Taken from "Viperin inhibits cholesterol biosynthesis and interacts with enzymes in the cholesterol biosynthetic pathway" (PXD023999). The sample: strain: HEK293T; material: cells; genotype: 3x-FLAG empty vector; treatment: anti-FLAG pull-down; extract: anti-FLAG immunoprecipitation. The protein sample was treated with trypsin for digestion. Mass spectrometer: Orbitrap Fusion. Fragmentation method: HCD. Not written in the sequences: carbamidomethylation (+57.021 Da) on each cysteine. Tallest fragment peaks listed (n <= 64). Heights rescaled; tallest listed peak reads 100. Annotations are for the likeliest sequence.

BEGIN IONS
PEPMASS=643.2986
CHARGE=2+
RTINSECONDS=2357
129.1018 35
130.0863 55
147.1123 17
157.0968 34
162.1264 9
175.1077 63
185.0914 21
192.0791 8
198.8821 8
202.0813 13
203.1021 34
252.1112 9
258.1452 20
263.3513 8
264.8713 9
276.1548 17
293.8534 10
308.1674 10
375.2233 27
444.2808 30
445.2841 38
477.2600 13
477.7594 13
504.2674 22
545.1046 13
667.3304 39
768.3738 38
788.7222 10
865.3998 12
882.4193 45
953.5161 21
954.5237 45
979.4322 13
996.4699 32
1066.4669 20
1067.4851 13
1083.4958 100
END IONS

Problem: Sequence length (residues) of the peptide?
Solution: It contains 11 residues.

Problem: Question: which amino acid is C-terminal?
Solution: Residue: lysine (K).

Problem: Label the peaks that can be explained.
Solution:
y1 +K	147.1123
y2 +E	276.1548
y3 +V	375.2233
y4 +E	504.2674
y5 +Y	667.3304
y6 +T	768.3738
y7 +N	882.4193
y8 +N	996.4699
y9 +S	1083.4958
b2 +TT	203.1021
y1-H2O	129.1018
y1-NH3	130.0863
y2-H2O	258.1452
y7-NH3	865.3998
y8-NH3	979.4322
y9-NH3	1066.4669
b2-H2O	185.0914
a2	175.1077
int SN	202.0813

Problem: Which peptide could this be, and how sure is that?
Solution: TTSNNTYEVEK
Confidence: 99%

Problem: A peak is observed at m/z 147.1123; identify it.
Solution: The signal at m/z 147.1123 is annotated y1: the last residue (K), charge 1+.

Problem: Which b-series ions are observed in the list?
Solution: b2.

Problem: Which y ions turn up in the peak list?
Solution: y1, y2, y3, y4, y5, y6, y7, y8 and y9.

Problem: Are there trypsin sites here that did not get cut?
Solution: Count: 0.